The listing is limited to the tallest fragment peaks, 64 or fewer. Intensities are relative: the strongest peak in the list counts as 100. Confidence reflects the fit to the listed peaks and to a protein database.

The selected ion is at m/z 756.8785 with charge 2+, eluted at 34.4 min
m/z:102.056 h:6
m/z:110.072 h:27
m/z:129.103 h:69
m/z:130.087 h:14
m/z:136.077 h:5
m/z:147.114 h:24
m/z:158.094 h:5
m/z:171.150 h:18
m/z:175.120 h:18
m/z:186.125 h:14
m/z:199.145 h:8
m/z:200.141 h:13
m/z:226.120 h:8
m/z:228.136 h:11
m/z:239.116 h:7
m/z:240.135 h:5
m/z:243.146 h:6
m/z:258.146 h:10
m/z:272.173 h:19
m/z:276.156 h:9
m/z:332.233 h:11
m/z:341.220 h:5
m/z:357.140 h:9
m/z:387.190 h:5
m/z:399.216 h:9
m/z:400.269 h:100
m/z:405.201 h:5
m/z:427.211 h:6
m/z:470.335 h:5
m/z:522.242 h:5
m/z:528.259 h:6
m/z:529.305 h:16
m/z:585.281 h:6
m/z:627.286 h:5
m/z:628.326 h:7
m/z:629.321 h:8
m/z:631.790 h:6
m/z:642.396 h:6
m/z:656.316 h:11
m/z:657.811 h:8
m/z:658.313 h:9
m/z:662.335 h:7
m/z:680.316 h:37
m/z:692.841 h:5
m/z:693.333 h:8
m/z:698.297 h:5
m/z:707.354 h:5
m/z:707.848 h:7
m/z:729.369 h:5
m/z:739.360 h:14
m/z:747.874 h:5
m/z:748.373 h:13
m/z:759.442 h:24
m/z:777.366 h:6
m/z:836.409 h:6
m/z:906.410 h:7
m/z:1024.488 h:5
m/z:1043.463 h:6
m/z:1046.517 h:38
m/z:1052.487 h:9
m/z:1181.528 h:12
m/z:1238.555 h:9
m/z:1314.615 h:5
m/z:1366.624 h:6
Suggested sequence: RFENFAASEEGKK
Assignment confidence: 0.90
Mods: none
Precursor mass error: +3.7 ppm
Matched intensity: 23%
Bond coverage: 5 of 12
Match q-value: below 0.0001
Precursor neutral mass: 1511.742 Da
Order not shown by the fragments: R1-A7, S8-E9
What each peak is: E immonium (102.056) | y1-H2O (129.103) | y1-NH3 (130.087) | y1 (147.114) | y3 (332.233) | precursor-H2O^2 (747.874) | b7 (836.409) | b8-NH3 (906.410) | a9 (1024.488) | b9 (1052.487) | b10 (1181.528) | b11 (1238.555)

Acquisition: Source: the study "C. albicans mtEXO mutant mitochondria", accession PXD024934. Sample organism: Candida albicans. Sample details: material: isolated mitochondria; extract: FASP trypsin digest. Protein digestion was performed with trypsin. The spectra come from LTQ Orbitrap Elite, and fragmentation was by HCD.